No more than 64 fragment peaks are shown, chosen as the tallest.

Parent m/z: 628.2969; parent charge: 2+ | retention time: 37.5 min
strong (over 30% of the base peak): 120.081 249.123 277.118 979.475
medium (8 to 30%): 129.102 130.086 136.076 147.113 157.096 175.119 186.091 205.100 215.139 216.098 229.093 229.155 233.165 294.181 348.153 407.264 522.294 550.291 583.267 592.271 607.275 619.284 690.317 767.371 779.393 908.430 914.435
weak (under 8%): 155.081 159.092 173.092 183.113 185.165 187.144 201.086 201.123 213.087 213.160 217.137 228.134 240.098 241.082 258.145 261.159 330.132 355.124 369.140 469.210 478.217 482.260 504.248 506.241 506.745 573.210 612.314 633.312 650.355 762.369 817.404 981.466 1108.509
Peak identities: {"120.081": "immonium F", "249.123": "a2", "979.475": "y8", "277.118": "b2", "129.102": "y1-18", "147.113": "y1", "294.181": "y2", "779.393": "y6", "522.294": "y4", "908.430": "y7", "619.284": "precursor-18^2", "130.086": "y1-17", "407.264": "y3", "233.165": "internal LF-28", "348.153": "b3", "504.248": "internal QDLF", "1108.509": "y9", "201.086": "internal EA", "650.355": "y5", "261.159": "internal LF", "173.092": "internal EA-28", "633.312": "y5-17", "330.132": "internal EAE", "762.369": "y6-17"}
First choice: FEAEEQDLFK
Conf.: 0.99
Modified residues: none
Theoretical neutral mass: 1254.5768 Da
Explained intensity: 59%
Cleavages seen: 9 of 9
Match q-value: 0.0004
Taxon: Homo sapiens
Neutral mass: 1254.579 Da
Specificity: one end was not made by the enzyme

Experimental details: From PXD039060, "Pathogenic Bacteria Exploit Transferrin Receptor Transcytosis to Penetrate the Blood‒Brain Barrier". The specimen is from Homo sapiens. The protein sample was treated with trypsin for digestion. For these measurements the instrument was Q Exactive HF and fragmentation was done by HCD.